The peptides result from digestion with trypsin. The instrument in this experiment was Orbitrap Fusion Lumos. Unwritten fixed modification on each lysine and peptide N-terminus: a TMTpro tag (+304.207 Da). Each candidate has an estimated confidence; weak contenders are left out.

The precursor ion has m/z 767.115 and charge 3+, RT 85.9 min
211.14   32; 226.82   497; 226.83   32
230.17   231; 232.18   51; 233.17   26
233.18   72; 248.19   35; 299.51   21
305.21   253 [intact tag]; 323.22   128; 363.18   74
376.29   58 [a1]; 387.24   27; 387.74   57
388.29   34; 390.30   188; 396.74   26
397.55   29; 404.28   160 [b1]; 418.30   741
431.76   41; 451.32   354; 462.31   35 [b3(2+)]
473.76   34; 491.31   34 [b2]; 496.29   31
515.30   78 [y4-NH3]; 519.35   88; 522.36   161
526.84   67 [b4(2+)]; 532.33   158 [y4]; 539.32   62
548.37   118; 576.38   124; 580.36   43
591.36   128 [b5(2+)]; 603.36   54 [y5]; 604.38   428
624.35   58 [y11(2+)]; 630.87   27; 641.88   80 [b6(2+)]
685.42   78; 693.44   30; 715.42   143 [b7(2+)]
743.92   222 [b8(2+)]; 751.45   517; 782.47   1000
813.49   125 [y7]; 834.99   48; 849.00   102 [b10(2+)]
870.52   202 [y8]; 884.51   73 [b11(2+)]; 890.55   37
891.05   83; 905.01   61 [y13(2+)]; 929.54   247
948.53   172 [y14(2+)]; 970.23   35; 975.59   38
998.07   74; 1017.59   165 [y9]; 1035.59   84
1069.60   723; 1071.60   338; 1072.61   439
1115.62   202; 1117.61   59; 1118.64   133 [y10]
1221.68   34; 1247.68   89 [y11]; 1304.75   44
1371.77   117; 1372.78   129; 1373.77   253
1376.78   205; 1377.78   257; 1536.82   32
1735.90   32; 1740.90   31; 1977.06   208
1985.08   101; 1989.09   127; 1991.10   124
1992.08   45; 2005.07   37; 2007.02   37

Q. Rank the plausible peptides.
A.
* VSKEETFGPLAPLFR - high

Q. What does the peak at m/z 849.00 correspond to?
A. Ion b10(2+) is the peak at m/z 849.00: the first 10 residues (VSKEETFGPL), charge 2+.

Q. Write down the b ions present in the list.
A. b1, b2, b3, b4, b5, b6, b7, b8, b10 and b11.